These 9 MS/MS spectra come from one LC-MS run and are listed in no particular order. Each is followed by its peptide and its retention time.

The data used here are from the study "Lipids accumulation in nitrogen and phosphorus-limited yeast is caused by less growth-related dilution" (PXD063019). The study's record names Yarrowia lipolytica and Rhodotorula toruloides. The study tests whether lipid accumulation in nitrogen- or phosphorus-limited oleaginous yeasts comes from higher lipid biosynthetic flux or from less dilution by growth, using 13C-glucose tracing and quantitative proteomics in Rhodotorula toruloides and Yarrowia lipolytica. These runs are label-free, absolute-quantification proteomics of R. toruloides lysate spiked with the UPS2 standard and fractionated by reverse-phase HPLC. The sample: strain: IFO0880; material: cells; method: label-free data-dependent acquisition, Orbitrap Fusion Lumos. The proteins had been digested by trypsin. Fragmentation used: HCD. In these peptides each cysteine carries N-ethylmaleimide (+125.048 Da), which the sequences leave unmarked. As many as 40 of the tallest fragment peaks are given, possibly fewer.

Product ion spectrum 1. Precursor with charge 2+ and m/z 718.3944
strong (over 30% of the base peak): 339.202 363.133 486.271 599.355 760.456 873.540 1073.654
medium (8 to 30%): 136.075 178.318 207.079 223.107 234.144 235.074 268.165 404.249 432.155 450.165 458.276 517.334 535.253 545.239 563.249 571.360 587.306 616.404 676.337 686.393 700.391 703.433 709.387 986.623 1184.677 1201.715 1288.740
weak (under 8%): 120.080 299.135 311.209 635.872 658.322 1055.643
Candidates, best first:
- M[Oxidation]SQSLLGSVIGLSK, almost certain
Explained peaks: a2 (207.079), y2 (234.144), b2 (235.074), b3-64 (299.135), b3 (363.133), y4 (404.249), b4-18 (432.155), b4 (450.165), y5 (517.334), a5 (535.253), b5-18 (545.239), b5 (563.249), y6 (616.404), y13-18^2+ (635.872), b6-18 (658.322), b6 (676.337), p-64^2+ (686.393), y7 (703.433), p-18^2+ (709.387), y8 (760.456), y9 (873.540), y10 (986.623), y11-18 (1055.643), y11 (1073.654), y12-17 (1184.677), y12 (1201.715), y13 (1288.740)
Retention time: 77.3 min

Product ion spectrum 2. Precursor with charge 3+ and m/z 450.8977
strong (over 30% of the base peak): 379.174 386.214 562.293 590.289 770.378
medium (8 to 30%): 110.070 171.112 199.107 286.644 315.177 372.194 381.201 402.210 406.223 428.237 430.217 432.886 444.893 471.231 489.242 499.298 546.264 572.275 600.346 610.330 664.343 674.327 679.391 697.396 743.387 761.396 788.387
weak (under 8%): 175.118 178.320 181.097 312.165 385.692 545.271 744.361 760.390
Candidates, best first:
- RSGTSTPTIAGM[Oxidation]R, almost certain
Explained peaks: internal TP-28 (171.112), y1 (175.118), internal TP-18 (181.097), internal TP (199.107), b6-18^2+ (286.644), y3-64 (315.177), y7-18^2+ (372.194), y3 (379.174), y7^2+ (381.201), b8-18^2+ (385.692), y4-64 (386.214), b4 (402.210), p-18^3+ (444.893), b5-18 (471.231), b5 (489.242), y5-64 (499.298), y11-18^2+ (545.271), y5-17 (546.264), a6 (562.293), b6-18 (572.275), b6 (590.289), y6-64 (600.346), y6 (664.343), y7-64 (697.396), y7-18 (743.387), y7-17 (744.361), a8 (760.390), y7 (761.396), b8-18 (770.378), b8 (788.387)
Retention time: 20.2 min

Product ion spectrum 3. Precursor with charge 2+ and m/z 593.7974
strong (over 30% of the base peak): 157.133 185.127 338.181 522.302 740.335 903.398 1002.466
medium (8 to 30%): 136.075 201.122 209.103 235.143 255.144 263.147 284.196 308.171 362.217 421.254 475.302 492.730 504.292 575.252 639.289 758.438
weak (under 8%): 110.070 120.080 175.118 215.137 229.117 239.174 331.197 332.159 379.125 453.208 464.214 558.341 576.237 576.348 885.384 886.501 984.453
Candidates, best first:
- AIVYTWDYR, almost certain
Explained peaks: Y immonium (136.075), a2 (157.133), y1 (175.118), b2 (185.127), b3 (284.196), y2 (338.181), y3 (453.208), y7-18^2+ (492.730), y4 (639.289), y5 (740.335), y6-18 (885.384), y6 (903.398), y7-18 (984.453), y7 (1002.466)
Retention time: 57.6 min

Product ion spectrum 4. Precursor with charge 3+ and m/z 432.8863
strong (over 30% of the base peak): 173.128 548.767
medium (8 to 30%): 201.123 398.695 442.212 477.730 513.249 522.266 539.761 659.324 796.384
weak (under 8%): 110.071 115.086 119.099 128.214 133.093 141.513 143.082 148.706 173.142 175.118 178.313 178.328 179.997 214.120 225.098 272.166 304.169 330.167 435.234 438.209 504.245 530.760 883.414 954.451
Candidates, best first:
- SLAAASHHSYPR, almost certain
Explained peaks: H immonium (110.071), internal AA-28 (115.086), internal AA (143.082), a2 (173.128), y1 (175.118), b2 (201.123), internal AAA (214.120), internal SH (225.098), y5^2+ (330.167), y6^2+ (398.695), y3 (435.234), y7^2+ (442.212), y8^2+ (477.730), y4 (522.266), y10-18^2+ (539.761), y10^2+ (548.767), y5 (659.324), y6 (796.384), y7 (883.414), y8 (954.451)
Retention time: 16.6 min

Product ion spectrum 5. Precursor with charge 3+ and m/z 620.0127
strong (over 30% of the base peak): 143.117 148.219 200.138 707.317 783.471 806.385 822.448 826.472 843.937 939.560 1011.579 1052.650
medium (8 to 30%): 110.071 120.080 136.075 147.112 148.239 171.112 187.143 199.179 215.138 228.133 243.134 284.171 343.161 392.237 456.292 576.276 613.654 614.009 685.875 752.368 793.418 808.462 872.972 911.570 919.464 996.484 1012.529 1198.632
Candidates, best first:
- LTPRTLGSLIVMYEHK, almost certain
Explained peaks: H immonium (110.071), Y immonium (136.075), internal LG-28 (143.117), y1 (147.112), internal LG (171.112), a2 (187.143), b2 (215.138), y2 (284.171), y4 (576.276), p-18^3+ (614.009), y5 (707.317), y6 (806.385), b8-18 (808.462), y14^2+ (822.448), b8 (826.472), y15^2+ (872.972), a9 (911.570), y7 (919.464), b9 (939.560), b10 (1052.650)
Retention time: 68.8 min

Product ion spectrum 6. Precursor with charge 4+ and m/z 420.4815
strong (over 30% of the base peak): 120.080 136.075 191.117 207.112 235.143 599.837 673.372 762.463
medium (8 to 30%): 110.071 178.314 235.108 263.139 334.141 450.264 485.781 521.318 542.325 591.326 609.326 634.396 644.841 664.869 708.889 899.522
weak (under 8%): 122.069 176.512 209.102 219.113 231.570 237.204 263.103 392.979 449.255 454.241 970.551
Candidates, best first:
- VYAFDLAHQLAFRK, almost certain
Explained peaks: H immonium (110.071), F immonium (120.080), Y immonium (136.075), internal AF-28 (191.117), internal YA-28 (207.112), internal AH (209.102), internal AF (219.113), internal YA (235.108), a2 (235.143), internal FD (263.103), b2 (263.139), internal AFD (334.141), y11^3+ (449.255), y7^2+ (450.264), y8^2+ (485.781), y4 (521.318), y9^2+ (542.325), y10-17^2+ (591.326), y10^2+ (599.837), y5 (634.396), y11^2+ (673.372), y12^2+ (708.889), y6 (762.463), y7 (899.522), y8 (970.551)
Retention time: 67.7 min

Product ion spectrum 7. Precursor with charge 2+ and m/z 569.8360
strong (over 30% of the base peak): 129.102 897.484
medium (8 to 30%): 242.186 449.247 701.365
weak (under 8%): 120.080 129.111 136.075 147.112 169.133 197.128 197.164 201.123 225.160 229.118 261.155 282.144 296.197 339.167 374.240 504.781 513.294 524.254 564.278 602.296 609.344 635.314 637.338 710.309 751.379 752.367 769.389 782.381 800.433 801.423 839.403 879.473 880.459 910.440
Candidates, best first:
- IKPVVCINK, almost certain
Explained peaks: y1-18 (129.102), y1 (147.112), internal PV-28 (169.133), internal PV (197.128), b2-17 (225.160), b2 (242.186), y2 (261.155), internal PVV (296.197), y3 (374.240), y7^2+ (449.247), y8-17^2+ (504.781), y8^2+ (513.294), internal PVVC (524.254), y4 (602.296), internal PVVCI (637.338), y5 (701.365), internal PVVCIN (751.379), y6 (800.433), y7-17 (880.459), y7 (897.484)
Retention time: 44.5 min

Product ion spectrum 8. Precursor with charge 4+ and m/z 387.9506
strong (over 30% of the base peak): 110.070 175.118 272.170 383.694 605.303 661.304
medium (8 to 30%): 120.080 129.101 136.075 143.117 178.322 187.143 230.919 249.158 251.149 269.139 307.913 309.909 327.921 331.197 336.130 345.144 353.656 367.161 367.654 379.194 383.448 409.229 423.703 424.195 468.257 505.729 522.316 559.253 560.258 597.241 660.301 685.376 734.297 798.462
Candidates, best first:
- QSHFNHLYLHPR, almost certain
Explained peaks: H immonium (110.070), F immonium (120.080), Y immonium (136.075), y1 (175.118), internal HL (251.149), y2 (272.170), b3-17 (336.130), b6-18^2+ (367.161), b6-17^2+ (367.654), p-18^4+ (383.448), p-17^4+ (383.694), y3 (409.229), b7-18^2+ (423.703), b7-17^2+ (424.195), y7^2+ (468.257), b8-17^2+ (505.729), y4 (522.316), b5-17 (597.241), y5 (685.376), b6-17 (734.297), y6 (798.462)
Retention time: 27.9 min

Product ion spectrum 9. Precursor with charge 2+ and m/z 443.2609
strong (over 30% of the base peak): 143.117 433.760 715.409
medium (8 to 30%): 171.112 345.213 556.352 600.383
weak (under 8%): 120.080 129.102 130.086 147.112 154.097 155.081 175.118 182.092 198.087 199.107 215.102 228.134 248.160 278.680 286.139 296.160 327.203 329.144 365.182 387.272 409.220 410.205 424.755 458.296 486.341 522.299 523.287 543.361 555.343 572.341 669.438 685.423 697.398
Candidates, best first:
- AVDGGVLVR, almost certain
Explained peaks: a2 (143.117), b2 (171.112), y1 (175.118), internal VD (215.102), b3 (286.139), internal GGVL (327.203), internal VDGG (329.144), y3 (387.272), y4 (486.341), y5 (543.361), y6 (600.383), y7-18 (697.398), y7 (715.409)
Retention time: 36.7 min